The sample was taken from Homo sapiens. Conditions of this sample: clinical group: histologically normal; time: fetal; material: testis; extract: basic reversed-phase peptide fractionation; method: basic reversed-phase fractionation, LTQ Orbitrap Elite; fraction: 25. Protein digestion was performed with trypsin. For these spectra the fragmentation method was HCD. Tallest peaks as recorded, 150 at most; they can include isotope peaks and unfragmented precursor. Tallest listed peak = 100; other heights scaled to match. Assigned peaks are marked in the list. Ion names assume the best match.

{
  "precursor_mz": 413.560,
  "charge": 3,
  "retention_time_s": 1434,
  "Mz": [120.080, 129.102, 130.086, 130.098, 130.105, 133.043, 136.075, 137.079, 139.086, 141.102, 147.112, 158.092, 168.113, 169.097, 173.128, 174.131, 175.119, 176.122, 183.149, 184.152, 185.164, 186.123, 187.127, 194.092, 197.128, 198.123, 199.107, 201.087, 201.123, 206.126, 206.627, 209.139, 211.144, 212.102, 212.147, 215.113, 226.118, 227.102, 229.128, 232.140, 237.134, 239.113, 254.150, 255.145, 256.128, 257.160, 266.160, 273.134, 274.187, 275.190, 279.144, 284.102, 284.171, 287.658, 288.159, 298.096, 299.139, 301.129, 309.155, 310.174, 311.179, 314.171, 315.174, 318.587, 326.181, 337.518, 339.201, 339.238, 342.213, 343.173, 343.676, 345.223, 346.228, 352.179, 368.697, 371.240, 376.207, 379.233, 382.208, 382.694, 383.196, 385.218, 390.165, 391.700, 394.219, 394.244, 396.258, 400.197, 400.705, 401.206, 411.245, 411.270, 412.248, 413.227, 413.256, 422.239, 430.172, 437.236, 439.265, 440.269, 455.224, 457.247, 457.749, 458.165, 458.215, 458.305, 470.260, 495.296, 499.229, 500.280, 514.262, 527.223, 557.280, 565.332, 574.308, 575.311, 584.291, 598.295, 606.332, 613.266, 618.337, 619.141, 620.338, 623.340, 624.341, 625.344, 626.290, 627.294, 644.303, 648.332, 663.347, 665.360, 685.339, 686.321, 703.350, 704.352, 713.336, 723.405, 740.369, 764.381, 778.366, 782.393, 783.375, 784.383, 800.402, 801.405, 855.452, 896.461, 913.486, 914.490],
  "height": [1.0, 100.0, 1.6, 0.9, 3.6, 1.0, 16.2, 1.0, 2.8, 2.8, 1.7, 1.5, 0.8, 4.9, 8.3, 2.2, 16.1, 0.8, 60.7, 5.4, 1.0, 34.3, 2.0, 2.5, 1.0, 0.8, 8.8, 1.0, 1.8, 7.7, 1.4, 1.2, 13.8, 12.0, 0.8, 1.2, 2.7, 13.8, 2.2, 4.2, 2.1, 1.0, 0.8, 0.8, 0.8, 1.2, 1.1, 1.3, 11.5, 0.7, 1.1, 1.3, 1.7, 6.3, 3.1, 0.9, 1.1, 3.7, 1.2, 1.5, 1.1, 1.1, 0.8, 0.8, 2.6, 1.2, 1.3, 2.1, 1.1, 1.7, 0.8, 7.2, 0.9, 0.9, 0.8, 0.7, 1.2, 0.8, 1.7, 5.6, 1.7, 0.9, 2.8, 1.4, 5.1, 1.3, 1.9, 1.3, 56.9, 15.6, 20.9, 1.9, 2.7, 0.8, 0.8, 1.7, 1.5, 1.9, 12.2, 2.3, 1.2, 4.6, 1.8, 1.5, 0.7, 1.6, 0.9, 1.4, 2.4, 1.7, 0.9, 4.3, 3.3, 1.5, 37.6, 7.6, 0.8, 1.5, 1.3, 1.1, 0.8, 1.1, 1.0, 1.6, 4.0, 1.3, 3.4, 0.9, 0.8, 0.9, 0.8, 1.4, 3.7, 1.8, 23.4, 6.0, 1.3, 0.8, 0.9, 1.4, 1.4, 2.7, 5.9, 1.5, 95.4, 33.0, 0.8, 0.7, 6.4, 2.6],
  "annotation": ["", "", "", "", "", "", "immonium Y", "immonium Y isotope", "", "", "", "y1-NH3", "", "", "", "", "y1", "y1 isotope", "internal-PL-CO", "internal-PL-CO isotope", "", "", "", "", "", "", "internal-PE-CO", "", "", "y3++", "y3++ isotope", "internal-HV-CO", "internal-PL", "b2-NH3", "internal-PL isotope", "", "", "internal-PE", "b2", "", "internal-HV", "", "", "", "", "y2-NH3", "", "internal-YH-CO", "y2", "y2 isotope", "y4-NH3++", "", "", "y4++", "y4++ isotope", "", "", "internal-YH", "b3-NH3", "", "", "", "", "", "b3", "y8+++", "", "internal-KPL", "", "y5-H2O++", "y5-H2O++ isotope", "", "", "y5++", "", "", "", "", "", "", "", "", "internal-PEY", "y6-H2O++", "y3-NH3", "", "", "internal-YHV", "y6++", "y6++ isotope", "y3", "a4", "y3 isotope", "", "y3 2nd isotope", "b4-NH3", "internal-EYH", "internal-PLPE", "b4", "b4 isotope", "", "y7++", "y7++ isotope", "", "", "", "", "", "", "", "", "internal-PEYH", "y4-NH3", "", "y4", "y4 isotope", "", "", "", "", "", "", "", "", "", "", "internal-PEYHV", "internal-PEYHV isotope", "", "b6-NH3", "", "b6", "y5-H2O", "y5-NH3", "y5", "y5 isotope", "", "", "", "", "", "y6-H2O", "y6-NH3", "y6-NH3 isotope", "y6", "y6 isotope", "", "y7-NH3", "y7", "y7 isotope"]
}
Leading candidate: [+43.0058]-GKPLPEYHVR - 99%
Modified residues: carbamylation on the N-terminus
Elemental formula: C56H87N17O15
Theoretical neutral mass: 1237.6568 Da
Intensity explained: 69%
Protein match: DNA-dependent protein kinase catalytic subunit (PRKDC, P78527)
Residues: 3709-3718
Measured neutral mass: 1237.658 Da
Stretches of unproven order: G1-K2